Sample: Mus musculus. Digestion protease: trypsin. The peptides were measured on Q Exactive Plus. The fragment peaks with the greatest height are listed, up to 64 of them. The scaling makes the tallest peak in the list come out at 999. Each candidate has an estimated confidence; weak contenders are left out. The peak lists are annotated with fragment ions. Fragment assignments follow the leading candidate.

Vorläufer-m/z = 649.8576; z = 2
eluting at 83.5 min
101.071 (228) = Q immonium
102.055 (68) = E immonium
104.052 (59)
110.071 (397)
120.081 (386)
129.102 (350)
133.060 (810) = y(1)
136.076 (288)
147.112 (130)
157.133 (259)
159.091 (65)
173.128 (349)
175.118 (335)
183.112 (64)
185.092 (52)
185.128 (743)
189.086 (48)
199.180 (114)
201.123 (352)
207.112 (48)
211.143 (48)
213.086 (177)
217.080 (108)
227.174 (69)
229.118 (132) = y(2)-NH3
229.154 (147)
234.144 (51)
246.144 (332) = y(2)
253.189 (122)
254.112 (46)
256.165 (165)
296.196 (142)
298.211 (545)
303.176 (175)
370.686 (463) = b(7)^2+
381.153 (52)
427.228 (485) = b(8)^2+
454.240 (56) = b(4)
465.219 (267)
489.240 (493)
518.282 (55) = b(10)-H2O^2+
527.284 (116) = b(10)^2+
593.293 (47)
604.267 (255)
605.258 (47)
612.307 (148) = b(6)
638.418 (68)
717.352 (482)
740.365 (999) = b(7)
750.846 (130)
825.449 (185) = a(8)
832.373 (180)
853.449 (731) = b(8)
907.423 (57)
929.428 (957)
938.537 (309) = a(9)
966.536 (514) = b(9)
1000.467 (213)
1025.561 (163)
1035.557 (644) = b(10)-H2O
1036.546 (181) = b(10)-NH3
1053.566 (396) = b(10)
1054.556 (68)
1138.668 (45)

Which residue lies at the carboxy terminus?
N = asparagine.

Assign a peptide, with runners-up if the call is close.
RPAESAQLLSLN
ID confidence: confident